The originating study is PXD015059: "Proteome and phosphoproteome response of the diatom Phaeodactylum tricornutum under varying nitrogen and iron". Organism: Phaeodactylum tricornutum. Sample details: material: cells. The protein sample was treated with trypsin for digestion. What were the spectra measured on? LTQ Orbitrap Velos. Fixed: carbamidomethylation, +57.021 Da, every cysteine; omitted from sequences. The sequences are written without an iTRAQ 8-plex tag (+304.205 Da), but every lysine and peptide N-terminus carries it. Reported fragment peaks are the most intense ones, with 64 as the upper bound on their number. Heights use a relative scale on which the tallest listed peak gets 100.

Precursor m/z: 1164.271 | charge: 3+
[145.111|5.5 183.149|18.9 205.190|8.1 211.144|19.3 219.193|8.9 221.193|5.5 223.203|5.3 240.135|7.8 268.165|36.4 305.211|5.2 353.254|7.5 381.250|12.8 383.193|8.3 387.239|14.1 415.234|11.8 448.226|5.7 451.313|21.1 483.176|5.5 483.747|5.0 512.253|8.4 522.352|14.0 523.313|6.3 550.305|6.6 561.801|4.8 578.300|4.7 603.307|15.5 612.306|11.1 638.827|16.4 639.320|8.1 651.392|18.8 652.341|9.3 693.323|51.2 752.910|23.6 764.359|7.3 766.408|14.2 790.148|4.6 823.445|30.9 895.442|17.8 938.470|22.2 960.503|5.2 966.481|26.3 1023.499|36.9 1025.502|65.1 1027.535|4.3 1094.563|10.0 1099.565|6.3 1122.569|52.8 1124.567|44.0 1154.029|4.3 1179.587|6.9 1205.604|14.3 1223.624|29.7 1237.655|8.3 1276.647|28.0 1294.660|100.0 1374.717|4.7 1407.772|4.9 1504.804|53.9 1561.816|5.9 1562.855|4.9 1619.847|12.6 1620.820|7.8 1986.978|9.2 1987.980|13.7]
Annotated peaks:
451.31	y1
522.35	y2
651.39	y3
823.45	y5
938.47	y6
1025.50	y7
1124.57	y8
1237.66	y9
1407.77	y11
752.91	y12++
1619.85	y13
523.31	b2
766.41	b4
895.44	b5
966.48	b6
1023.50	b7
1122.57	b8
1223.62	b9
1294.66	b10
1504.80	b12
1561.82	b13
1986.98	b16
638.83	y10-H2O++
639.32	y10-NH3++
1205.60	b9-H2O
1276.65	b10-H2O
183.15	int. PL-CO
211.14	int. PL
268.17	int. PLG
381.25	int. PLGL
383.19	int. DPLG
415.23	int. PLGF
578.30	int. PLGFY
693.32	int. PLGFYD
305.21	whole tag
1987.98	b16 isotope
Proposed peptides:
* AFENEAGVTAPLGFYDPLGLVSDGDEAK: 75%
* AFENEAGVTAPLGFYDPGLLVSDGDEAK: 20%
Neutral mass: 3489.791 Da